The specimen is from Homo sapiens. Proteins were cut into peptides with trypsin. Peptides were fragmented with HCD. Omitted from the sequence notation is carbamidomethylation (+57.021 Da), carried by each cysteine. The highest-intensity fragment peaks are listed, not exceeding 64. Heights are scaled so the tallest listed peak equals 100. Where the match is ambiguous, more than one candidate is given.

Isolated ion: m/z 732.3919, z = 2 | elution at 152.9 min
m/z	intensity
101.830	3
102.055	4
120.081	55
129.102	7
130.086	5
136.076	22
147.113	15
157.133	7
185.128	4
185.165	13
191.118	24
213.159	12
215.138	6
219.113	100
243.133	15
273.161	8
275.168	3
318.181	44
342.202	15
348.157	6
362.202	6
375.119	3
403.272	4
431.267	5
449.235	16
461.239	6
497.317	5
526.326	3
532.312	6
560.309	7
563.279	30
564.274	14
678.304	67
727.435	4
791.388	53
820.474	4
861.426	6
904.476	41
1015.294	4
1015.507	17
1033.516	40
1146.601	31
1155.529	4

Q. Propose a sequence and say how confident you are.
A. FAVLEILN[Deamidated]NSSQK (prob. 0.95)

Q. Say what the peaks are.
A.
b2	219.11
y6	678.30
F immonium	120.08
y7	791.39
b3	318.18
y8	904.48
y9	1033.52
y10	1146.60
y5	563.28
a2	191.12
y9-18	1015.51
y4	449.24
y1	147.11
internal-VLE	342.20
internal-LE	243.13
internal-VL-28	185.17
internal-VL	213.16
b5	560.31
y1-18	129.10
y3	362.20
a5	532.31
internal-LE-28	215.14
y1-17	130.09
b4	431.27
E immonium	102.06
a4	403.27
y2	275.17

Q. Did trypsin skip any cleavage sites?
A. Missed cleavages: none.

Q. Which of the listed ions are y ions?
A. y1, y2, y3, y4, y5, y6, y7, y8, y9 and y10.